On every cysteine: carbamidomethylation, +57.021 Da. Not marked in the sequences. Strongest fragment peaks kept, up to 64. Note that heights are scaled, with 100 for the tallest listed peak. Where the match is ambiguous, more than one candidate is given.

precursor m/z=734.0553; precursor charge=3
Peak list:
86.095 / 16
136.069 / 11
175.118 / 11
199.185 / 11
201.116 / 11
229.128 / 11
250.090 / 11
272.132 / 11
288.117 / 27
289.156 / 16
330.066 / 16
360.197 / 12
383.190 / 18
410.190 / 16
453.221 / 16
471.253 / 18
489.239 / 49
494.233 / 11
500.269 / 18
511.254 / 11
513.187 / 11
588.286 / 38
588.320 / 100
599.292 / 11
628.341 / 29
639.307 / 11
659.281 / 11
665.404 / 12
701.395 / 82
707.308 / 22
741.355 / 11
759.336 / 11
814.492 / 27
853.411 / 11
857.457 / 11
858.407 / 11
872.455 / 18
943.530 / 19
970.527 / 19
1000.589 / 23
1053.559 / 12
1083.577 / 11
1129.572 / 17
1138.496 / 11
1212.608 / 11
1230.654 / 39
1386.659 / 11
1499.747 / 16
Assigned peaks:
175.118  y1 +R
289.156  y3 +GG
360.197  y4 +A
489.239  y5 +E
588.320  y6 +V
701.395  y7 +I
814.492  y8 +L
943.530  y9 +E
1129.572  y11 +EG
1230.654  y12 +T
288.117  b3 +TGE
500.269  b5 +VI
628.341  b7 +GA
970.527  b10 +TQL
1386.659  b14
1499.747  b15 +L
272.132  y3-NH3
1212.608  y12-H2O
1053.559  b11-H2O
86.095  imm. L/I
Peptide: TGEVIGATQLTEGELIVEAGGR, 99%
PTMs: none
Monoisotopic mass: 2199.1383 Da
Mass error: +2.6 ppm
Bonds covered: 13 of 21
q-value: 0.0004
Protein: Uncharacterized protein YdhQ (ydhQ, Q8X621)
Protein positions: 19-40
Taxon: Escherichia coli
Measured neutral mass: 2199.144 Da

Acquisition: The biological material was derived from Escherichia coli. Experimental condition: extract: phosphopeptide enrichment. Peptides were produced with trypsin as the protease. Spectra from TripleTOF 5600.